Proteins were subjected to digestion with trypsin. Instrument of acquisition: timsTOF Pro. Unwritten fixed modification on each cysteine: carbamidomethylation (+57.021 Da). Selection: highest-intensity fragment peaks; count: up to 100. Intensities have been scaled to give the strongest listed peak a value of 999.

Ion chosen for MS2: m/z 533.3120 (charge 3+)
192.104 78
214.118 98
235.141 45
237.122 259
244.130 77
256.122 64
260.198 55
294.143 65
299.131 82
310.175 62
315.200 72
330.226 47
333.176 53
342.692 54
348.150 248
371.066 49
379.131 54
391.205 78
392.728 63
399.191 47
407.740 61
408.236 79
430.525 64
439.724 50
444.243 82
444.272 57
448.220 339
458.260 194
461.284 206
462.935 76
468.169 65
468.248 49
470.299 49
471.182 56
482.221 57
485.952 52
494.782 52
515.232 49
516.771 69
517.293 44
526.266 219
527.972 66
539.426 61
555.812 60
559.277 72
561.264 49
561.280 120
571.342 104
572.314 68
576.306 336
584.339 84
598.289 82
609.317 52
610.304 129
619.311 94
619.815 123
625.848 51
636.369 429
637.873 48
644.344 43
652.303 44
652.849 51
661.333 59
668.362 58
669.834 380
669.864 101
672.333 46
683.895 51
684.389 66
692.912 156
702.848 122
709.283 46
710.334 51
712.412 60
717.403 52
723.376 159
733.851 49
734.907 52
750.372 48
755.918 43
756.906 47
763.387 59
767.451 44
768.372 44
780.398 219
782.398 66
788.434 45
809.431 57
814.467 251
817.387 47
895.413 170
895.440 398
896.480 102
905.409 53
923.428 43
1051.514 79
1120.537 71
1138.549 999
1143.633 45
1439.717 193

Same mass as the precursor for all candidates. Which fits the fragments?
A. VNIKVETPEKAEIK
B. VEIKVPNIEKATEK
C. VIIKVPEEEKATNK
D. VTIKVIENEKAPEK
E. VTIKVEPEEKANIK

Final answer: A, VNIKVETPEKAEIK.

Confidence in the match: 99%
Explained peaks:
y11(2+): 636.369
y7: 814.467
y8(2+): 458.260
y12(2+): 692.912
y5-NH3: 571.342
b12(2+): 669.864
b2: 214.118
y10(2+): 572.314
y12-NH3(2+): 684.389
b7(2+): 392.728
b3-NH3: 310.175
y7(2+): 407.740
y2: 260.198
y6: 717.403
y12-H2O(2+): 683.895
y10: 1143.633